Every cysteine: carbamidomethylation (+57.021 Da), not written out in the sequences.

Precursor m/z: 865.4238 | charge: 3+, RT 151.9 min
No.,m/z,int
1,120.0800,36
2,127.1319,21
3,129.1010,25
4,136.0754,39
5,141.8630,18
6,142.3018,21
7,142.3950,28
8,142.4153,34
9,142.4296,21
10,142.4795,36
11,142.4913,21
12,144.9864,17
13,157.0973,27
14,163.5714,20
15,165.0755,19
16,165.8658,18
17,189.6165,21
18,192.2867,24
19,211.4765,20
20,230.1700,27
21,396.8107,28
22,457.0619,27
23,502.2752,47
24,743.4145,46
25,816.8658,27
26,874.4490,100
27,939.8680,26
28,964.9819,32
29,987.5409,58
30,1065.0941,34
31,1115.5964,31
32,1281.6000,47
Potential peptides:
1. GVDLDQLLDMSYEQLMQLYSAR(+6.02)	strong
Molecular formula: C106[13C]6H178N28O38S2 | Precursor error: -0.1 ppm | Bonds covered: 6 of 21 | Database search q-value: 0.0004 | Protein: Small ribosomal subunit protein uS19 (RPS15, P62841) | Order not shown by the fragments: G1-V2, D3-E13, Q17-L18, Y19-R22
Peak annotations:
129.1010 a2
136.0754 imm Y
157.0973 b2
502.2752 y4
743.4145 y6
874.4490 y7
987.5409 y8
1115.5964 y9

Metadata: The biological material was derived from Homo sapiens. Conditions of this sample: strain: HEK293T; material: cells; extract: FLAG pull-down of PP7-tagged RNA. Digestion was done with trypsin. Fragment spectra were generated by HCD and measured on Orbitrap Fusion.